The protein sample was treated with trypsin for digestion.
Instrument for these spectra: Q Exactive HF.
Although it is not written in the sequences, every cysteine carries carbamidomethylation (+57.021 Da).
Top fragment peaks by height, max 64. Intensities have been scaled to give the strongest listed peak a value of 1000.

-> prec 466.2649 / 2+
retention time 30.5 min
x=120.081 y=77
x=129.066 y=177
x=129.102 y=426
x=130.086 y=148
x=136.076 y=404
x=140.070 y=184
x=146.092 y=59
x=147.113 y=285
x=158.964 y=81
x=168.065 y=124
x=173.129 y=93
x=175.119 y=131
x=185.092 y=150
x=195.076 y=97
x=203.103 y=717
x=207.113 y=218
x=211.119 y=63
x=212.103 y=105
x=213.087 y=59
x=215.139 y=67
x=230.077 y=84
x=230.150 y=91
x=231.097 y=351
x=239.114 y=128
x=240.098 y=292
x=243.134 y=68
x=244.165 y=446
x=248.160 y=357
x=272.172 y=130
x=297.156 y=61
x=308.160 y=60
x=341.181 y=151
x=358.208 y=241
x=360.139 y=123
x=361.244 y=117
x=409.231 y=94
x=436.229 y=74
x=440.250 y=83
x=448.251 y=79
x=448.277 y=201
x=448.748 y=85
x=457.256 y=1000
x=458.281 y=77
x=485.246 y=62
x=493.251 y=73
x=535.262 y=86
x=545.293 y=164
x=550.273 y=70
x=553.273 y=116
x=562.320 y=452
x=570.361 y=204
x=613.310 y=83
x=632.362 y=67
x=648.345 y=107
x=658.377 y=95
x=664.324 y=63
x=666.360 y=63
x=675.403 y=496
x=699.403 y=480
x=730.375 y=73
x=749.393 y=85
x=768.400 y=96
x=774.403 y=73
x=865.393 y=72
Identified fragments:
- 129.102: y1-H2O
- 130.086: y1-NH3
- 147.113: y1
- 230.150: y2-H2O
- 239.114: b2-H2O
- 240.098: b2-NH3
- 248.160: y2
- 361.244: y3
- 448.277: y4
- 457.256: precursor-H2O 2+
- 545.293: y5-NH3
- 553.273: b5-H2O
- 562.320: y5
- 658.377: y6-NH3
- 666.360: b6-H2O
- 675.403: y6
What it could be: {"QQLNSLTK": "99%"}
Formula: C39H70N12O14; Precursor error: +1.9 ppm; Matched intensity: 40%; Backbone bonds with an ion: 6 of 7; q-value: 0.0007; Residues the ladder does not order: none